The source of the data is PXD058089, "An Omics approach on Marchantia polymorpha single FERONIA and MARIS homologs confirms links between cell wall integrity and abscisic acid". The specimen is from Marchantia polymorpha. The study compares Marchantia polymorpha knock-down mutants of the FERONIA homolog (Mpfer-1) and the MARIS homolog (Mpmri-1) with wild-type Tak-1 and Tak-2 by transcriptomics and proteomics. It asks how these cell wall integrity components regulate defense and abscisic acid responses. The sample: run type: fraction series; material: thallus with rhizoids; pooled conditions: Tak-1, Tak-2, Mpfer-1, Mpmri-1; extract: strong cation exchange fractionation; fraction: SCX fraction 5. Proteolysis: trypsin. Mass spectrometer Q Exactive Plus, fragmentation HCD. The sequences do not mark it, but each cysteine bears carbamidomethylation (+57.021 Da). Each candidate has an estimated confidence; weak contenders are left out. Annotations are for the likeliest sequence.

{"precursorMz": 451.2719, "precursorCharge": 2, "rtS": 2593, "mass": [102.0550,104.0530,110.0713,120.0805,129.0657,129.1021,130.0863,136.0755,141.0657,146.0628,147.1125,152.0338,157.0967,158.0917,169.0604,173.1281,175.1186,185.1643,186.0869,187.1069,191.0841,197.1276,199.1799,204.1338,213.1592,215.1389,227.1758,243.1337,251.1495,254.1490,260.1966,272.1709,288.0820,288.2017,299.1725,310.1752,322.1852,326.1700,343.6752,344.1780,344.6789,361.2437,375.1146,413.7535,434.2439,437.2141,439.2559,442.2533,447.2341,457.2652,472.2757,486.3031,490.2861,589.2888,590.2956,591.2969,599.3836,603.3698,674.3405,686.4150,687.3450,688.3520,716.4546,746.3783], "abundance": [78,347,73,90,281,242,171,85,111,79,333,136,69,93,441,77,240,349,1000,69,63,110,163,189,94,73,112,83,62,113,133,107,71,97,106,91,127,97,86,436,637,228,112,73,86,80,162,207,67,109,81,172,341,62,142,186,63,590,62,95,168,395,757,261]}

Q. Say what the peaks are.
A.
ion	m/z
y(1)	147.1125
y(2)	260.1966
y(3)	361.2437
y(4)	490.2861
y(5)	603.3698
y(6)	716.4546
b(2)	186.0869
b(3)	299.1725
y(1)-H2O	129.1021
y(1)-NH3	130.0863
y(4)-H2O	472.2757
y(7)-H2O++	413.7535
b(2)-NH3	169.0604
a(2)	158.0917
internal IET-H2O	326.1700
internal IET	344.1780
internal IIET	457.2652
imm(E)	102.0550

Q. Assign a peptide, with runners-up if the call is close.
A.
1. GQIIETIK: 0.99